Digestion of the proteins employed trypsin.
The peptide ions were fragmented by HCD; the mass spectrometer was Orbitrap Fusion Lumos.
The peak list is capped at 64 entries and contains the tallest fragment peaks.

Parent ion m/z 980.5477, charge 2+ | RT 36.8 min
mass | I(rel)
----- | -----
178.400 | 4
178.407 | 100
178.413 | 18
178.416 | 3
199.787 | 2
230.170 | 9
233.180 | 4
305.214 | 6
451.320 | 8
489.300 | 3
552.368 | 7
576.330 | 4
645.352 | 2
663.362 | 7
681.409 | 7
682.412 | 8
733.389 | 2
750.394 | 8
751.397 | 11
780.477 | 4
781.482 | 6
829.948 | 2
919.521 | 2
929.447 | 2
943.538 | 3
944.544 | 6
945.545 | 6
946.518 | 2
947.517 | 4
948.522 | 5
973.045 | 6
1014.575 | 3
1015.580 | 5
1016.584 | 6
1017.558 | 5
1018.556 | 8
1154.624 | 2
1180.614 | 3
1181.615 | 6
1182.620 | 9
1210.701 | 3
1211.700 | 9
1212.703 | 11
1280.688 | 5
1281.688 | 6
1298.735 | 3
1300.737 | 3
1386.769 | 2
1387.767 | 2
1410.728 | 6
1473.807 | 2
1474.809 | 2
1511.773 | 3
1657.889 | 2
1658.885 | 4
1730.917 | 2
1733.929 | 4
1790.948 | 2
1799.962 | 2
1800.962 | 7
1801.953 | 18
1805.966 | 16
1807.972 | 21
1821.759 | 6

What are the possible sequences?
[TMTpro]-PSSSSPVAYVETK[TMTpro]
P(correct): 99%

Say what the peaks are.
451.320 (y1 +K[TMTpro]); 552.368 (y2 +T); 681.409 (y3 +E); 780.477 (y4 +V); 943.538 (y5 +Y); 1014.575 (y6 +A); 1210.701 (y8 +PV); 489.300 (b2 +[TMTpro]-PS); 576.330 (b3 +S); 663.362 (b4 +S); 750.394 (b5 +S); 946.518 (b7 +PV); 1017.558 (b8 +A); 1180.614 (b9 +Y); 645.352 (b4-H2O); 305.214 (tag ion)

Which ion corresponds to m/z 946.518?
It is b7 at m/z 946.518: the first 7 residues (PSSSSPV), charge 1+.